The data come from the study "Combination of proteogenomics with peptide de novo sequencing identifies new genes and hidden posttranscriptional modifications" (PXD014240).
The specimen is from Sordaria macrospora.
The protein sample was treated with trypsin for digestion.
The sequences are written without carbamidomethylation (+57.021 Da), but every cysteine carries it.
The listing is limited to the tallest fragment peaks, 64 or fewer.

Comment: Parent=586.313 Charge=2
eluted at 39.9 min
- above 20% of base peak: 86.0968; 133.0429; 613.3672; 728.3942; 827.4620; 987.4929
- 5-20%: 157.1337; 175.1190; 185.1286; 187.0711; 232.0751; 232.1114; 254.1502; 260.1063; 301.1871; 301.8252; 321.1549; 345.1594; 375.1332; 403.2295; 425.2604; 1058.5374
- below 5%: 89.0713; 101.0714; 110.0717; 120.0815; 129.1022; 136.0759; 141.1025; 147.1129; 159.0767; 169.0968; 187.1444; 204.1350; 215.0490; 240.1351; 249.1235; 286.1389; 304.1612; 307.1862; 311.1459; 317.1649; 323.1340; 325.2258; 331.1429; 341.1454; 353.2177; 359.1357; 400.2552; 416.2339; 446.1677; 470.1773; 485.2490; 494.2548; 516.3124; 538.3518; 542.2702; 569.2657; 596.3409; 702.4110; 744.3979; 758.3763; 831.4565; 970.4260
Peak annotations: immonium L/I 86.0968 | immonium C(cam) 133.0429 | a2 157.1337 | y1 175.1190 | b2 185.1286 | int AC 232.0751 | int CV-28 232.1114 | int CV 260.1063 | y2 304.1612 | y5(2+) 307.1862 | a3 317.1649 | int ACV 331.1429 | b3 345.1594 | int CVD 375.1332 | y3 403.2295 | int ACVD 446.1677 | y8-18(2+) 485.2490 | y8(2+) 494.2548 | y4 516.3124 | y5-17 596.3409 | y5 613.3672 | y6 728.3942 | y7 827.4620 | y8 987.4929 | y9 1058.5374
Hits: {"LACVDPIVER": "99%"}
Calculated mass: 1170.6067 Da; Explained intensity: 74%; Source protein: xanthine dehydrogenase (SMACR_04084, A0A8S8ZLZ7); Position in protein: 1348-1357; Protein's organism: Sordaria macrospora